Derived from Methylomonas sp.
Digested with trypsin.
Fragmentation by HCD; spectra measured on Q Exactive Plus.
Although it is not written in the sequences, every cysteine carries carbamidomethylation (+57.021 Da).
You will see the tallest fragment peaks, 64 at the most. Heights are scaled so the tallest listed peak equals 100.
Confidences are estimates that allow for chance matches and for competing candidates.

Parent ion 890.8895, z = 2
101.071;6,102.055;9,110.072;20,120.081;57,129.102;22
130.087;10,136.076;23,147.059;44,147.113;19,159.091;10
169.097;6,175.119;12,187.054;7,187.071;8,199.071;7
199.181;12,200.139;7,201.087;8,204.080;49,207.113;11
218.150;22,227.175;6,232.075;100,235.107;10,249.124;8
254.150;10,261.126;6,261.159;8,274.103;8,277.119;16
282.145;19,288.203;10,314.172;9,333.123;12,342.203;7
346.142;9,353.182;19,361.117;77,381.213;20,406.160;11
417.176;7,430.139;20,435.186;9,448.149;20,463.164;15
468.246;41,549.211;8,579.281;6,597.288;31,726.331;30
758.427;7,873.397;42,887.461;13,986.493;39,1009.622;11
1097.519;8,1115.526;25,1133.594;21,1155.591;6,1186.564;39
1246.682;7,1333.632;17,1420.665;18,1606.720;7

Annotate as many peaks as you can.
| m/z | ion |
|---|---|
| 102.06 | imm E |
| 120.08 | imm F |
| 129.10 | y1-H2O |
| 130.09 | y1-NH3 |
| 136.08 | imm Y |
| 147.06 | a1 |
| 147.11 | y1 |
| 187.07 | int. GE |
| 200.14 | y2-H2O |
| 201.09 | int. AE |
| 204.08 | a2 |
| 207.11 | int. SF-CO |
| 218.15 | y2 |
| 232.08 | b2 |
| 235.11 | int. SF |
| 249.12 | int. FE-CO |
| 261.16 | int. LF |
| 274.10 | int. GES |
| 277.12 | int. FE |
| 314.17 | int. AEL |
| 333.12 | a3 |
| 361.12 | b3 |
| 381.21 | y3 |
| 406.16 | int. FEE |
| 430.14 | b4-H2O |
| 435.19 | int. ESFA |
| 448.15 | b4 |
| 468.25 | y4 |
| 579.28 | y5-H2O |
| 597.29 | y5 |
| 726.33 | y6 |
| 873.40 | y7 |
| 1097.52 | y9-H2O |
| 1115.53 | y9 |
| 1186.56 | y10 |
| 1333.63 | y11 |
| 1420.67 | y12 |
| 1606.72 | y14 |

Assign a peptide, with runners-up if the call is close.
1) (+43.01)-MGESFAELFEESYAK (0.85)

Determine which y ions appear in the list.
y1, y2, y3, y4, y5, y6, y7, y9, y10, y11, y12 and y14.

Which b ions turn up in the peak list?
b2, b3 and b4.

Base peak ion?
m/z 232.075 = b2; the first 2 residues (MG), charge 1+.